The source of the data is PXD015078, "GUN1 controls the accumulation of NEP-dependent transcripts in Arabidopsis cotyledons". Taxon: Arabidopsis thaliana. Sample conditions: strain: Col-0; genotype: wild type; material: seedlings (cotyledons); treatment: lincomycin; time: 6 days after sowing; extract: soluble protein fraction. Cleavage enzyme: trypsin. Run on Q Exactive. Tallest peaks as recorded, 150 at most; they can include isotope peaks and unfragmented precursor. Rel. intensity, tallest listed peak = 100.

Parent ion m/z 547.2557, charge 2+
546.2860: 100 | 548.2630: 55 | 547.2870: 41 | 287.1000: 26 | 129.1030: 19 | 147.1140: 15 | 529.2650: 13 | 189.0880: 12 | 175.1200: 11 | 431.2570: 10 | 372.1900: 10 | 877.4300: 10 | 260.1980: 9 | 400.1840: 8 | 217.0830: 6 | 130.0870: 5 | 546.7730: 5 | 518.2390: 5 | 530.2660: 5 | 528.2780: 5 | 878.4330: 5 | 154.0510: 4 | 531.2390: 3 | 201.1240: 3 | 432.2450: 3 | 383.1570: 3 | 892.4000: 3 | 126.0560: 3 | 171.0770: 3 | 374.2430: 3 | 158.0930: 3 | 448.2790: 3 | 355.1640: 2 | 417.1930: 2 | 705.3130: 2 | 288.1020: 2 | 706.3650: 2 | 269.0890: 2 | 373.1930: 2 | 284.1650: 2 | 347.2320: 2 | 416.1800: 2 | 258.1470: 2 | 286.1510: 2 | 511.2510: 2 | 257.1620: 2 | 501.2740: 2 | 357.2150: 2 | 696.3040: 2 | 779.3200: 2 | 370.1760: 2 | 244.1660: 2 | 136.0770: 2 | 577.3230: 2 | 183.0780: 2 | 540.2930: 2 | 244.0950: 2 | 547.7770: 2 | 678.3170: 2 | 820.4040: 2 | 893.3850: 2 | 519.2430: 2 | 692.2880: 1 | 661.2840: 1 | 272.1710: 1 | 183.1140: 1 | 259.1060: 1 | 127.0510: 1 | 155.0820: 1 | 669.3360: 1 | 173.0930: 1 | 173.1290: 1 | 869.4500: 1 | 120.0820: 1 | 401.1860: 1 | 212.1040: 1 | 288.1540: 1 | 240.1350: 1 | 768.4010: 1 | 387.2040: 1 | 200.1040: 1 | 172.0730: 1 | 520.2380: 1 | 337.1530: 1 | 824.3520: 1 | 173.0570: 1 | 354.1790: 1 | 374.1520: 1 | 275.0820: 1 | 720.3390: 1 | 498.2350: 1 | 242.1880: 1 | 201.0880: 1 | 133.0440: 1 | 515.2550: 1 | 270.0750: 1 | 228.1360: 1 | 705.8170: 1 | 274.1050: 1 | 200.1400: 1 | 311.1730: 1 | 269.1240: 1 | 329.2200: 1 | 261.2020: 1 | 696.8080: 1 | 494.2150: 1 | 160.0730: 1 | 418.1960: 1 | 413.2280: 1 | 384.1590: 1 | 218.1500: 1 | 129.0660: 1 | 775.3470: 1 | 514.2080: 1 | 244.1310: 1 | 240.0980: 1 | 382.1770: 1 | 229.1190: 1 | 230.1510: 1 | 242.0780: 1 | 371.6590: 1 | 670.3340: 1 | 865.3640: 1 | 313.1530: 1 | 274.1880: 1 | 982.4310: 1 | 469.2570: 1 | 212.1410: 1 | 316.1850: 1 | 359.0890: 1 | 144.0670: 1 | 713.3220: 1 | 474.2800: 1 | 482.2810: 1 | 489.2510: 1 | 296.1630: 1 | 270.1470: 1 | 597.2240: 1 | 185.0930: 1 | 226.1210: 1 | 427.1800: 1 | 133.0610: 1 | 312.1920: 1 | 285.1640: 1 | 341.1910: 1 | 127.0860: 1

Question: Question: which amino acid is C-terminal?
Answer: Lysine [K].

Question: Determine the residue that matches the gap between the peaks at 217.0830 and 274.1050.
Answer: The separation is 57.0220, consistent with glycine (G) at residue mass 57.0215.

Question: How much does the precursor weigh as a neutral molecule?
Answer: With 1.00728 as the proton mass, (m/z − 1.00728) × 2 = 1092.497 Da.

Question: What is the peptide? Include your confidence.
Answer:
  SEGNEETTVK 0.99

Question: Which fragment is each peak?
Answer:
129.1030  y1-H2O
130.0870  y1-NH3
147.1140  y1
189.0880  a2
217.0830  b2
274.1050  b3
329.2200  y3-H2O
347.2320  y3
431.2570  y4-NH3
448.2790  y4
577.3230  y5
706.3650  y6
820.4040  y7
877.4300  y8
878.4330  y8 isotope

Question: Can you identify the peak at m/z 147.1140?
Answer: m/z 147.1140 is labelled y1, which refers to the last residue (K), charge 1+.

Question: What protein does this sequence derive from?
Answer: YTH domain-containing family protein (Q9LNG4), residues 562 to 571; the same sequence is also encoded elsewhere (other genes: 4).